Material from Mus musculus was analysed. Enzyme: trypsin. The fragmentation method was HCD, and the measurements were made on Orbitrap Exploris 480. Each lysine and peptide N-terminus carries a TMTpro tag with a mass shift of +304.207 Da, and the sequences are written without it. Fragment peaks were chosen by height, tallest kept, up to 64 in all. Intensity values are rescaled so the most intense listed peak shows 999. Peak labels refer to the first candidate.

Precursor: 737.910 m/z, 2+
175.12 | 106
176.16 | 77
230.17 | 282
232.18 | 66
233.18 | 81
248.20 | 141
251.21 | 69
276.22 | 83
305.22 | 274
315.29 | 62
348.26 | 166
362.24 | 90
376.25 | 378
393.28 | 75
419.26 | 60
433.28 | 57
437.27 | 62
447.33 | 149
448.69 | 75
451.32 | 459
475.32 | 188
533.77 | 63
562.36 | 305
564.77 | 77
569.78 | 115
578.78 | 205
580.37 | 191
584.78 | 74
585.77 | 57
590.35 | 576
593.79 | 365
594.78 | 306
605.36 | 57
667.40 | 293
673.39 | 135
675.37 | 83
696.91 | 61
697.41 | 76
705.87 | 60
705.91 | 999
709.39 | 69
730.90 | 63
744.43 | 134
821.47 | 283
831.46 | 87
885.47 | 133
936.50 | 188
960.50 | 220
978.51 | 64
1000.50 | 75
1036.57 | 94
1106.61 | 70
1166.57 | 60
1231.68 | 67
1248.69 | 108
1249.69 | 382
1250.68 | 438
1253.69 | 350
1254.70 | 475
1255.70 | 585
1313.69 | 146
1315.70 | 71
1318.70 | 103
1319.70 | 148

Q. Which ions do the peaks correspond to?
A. 451.32 y1 +K | 580.37 y2 +E | 667.40 y3 +S | 885.47 y5 +M(ox)A | 1000.50 y6 +D | 376.25 b1 +A | 475.32 b2 +V | 590.35 b3 +D | 821.47 y5-CH4SO | 936.50 y6-CH4SO | 673.39 b4-CH4SO | 744.43 b5-CH4SO | 831.46 b6-CH4SO | 960.50 b7-CH4SO | 348.26 a1 | 447.33 a2 | 562.36 a3 | 705.91 precursor-CH4SO²⁺ | 305.22 tag ion

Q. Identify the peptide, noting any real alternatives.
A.
1) AVDM(ox)ASEK (confident)

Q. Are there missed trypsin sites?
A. No, none.

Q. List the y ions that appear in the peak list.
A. y1, y2, y3, y5 and y6.